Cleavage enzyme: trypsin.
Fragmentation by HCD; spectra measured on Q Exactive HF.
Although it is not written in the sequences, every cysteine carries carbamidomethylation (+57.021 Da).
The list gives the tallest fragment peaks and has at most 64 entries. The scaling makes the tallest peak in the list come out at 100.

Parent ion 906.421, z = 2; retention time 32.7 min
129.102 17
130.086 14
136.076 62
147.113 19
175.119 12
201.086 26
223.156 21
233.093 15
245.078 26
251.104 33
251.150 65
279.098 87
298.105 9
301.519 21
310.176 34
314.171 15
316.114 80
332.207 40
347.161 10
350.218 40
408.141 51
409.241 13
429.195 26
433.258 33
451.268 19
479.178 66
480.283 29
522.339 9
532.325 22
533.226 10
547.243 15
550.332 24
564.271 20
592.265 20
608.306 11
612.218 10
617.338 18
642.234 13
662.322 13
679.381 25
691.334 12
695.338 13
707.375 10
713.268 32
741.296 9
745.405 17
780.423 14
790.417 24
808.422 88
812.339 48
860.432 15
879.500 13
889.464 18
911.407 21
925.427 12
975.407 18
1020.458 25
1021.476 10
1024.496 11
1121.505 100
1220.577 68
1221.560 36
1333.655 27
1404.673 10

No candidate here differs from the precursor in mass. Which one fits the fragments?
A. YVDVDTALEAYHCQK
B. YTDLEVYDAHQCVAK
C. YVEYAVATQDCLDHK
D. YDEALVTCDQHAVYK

D. Ion types: b and y; matched: 3 for A, 1 for B, 1 for C and 16 for D.

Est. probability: 0.99
Peaks accounted for: {"y9+": 1121.505, "b2+": 279.098, "internal DEA": 316.114, "y10+": 1220.577, "b4+": 479.178, "Y immonium": 136.076, "b3+": 408.141, "y2+": 310.176, "a2+": 251.104, "y4+": 480.283, "y11+": 1333.655, "internal DE": 245.078, "internal DEAL": 429.195, "internal EA": 201.086, "y8+": 1020.458, "a5+": 564.271, "b5+": 592.265, "y1+": 147.113, "y5+": 617.338, "y1-H2O+": 129.102, "y6+": 745.405, "internal EAL": 314.171, "y7+": 860.432, "y1-NH3+": 130.086, "y3+": 409.241, "b6+": 691.334, "internal DEA-H2O": 298.105}